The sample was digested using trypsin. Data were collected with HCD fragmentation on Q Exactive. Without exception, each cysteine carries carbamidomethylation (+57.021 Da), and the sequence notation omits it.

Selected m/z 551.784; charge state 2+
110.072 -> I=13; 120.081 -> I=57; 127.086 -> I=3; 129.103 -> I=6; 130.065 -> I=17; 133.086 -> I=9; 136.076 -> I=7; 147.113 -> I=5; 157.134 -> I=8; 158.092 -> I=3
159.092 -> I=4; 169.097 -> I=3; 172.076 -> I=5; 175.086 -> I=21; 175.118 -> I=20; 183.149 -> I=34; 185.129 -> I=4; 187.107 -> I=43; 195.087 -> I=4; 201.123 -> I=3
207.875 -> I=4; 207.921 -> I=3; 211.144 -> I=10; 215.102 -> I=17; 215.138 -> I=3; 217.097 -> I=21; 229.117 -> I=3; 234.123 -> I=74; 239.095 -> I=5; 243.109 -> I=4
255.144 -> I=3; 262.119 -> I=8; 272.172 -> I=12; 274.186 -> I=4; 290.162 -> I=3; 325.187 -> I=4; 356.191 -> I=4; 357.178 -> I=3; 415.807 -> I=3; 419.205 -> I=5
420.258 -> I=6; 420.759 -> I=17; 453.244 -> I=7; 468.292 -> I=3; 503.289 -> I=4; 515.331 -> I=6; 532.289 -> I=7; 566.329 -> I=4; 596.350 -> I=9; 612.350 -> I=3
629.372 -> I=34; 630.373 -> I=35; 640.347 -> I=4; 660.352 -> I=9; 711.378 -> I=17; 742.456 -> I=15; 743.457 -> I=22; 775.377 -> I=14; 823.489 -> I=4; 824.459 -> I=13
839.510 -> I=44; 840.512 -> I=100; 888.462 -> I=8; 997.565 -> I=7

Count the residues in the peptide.
Length: 9 residues.

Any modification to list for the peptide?
Yes. Reportable: oxidation on M7.

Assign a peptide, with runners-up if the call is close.
DVLDQLM[Oxidation]PR
Probability: 99%

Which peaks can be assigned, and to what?
187.107  a2
175.118  y1
711.378  y6-CH4SO
215.102  b2
775.377  y6
824.459  y7-CH4SO
272.172  y2
596.350  y5-CH4SO
660.352  y5
888.462  y7
532.289  y4
419.205  y3
255.144  y2-NH3
468.292  y4-CH4SO
158.092  y1-NH3

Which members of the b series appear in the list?
b2.